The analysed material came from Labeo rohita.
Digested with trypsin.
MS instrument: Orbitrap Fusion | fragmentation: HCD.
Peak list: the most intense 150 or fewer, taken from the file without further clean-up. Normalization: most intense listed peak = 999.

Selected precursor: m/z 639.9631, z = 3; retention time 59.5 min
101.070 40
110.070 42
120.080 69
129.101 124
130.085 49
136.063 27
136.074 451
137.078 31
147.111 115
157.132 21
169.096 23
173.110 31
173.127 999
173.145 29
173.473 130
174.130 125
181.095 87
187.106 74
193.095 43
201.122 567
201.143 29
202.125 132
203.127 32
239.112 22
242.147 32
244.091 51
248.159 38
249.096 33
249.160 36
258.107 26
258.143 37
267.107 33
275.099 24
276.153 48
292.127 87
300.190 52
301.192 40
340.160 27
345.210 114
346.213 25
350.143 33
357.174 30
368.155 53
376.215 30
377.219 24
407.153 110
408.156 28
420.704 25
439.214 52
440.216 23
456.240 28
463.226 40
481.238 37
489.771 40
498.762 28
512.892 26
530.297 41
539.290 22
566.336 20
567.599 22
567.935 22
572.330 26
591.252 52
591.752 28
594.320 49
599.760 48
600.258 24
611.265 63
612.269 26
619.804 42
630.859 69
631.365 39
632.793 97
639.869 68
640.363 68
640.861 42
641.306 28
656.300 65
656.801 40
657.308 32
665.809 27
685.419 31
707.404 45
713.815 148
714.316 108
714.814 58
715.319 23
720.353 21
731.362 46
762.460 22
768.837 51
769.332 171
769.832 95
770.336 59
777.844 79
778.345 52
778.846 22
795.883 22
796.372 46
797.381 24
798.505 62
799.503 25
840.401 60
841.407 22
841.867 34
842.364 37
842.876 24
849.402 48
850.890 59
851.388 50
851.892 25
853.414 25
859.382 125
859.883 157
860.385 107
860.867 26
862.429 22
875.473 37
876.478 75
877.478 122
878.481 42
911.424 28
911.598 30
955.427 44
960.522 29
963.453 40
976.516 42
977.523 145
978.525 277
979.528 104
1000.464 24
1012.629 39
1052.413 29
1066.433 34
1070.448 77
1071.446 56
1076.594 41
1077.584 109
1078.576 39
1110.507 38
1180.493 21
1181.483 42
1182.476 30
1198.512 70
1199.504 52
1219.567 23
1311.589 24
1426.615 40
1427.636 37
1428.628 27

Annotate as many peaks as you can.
{"147.11": "y1", "276.15": "y2", "439.21": "y3", "611.27": "y5", "840.40": "y7", "420.70": "y7(2+)", "955.43": "y8", "1070.45": "y9", "1198.51": "y10", "599.76": "y10(2+)", "1311.59": "y11", "656.30": "y11(2+)", "1426.62": "y12", "713.82": "y12(2+)", "777.84": "y13(2+)", "859.38": "y14(2+)", "201.12": "b2", "720.35": "b6", "129.10": "y1-H2O", "130.09": "y1-NH3", "258.14": "y2-H2O", "1180.49": "y10-H2O", "1181.48": "y10-NH3", "591.25": "y10-NH3(2+)", "768.84": "y13-H2O(2+)", "769.33": "y13-NH3(2+)", "173.13": "a2", "242.15": "IQ internal", "244.09": "QD internal", "292.13": "YQ internal", "357.17": "QDI internal", "407.15": "YQD internal", "101.07": "imm(Q)", "136.07": "imm(Y)", "137.08": "imm(Y) M+1", "174.13": "a2 M+1", "202.13": "b2 M+1", "203.13": "b2 M+2", "408.16": "YQD internal M+1", "440.22": "y3 M+1", "591.75": "y10-NH3(2+) M+1", "600.26": "y10(2+) M+1", "612.27": "y5 M+1", "656.80": "y11(2+) M+1", "657.31": "y11(2+) M+2", "714.32": "y12(2+) M+1", "714.81": "y12(2+) M+2", "715.32": "y12(2+) M+3", "769.83": "y13-NH3(2+) M+1", "770.34": "y13-NH3(2+) M+2", "778.35": "y13(2+) M+1", "778.85": "y13(2+) M+2", "841.41": "y7 M+1", "859.88": "y14(2+) M+1", "860.39": "y14(2+) M+2", "1071.45": "y9 M+1", "1182.48": "y10-NH3 M+1"}

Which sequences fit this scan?
#1 SLYQDIQDDTKGDYEK 99%

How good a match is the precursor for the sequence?
The expected m/z is 639.9619, making the error +1.8 ppm.

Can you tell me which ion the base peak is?
mz=173.127; ion=a2; description=the first 2 residues (SL), charge 1+, minus CO

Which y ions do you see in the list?
y1, y2, y3, y5, y7, y8, y9, y10, y11, y12, y13 and y14.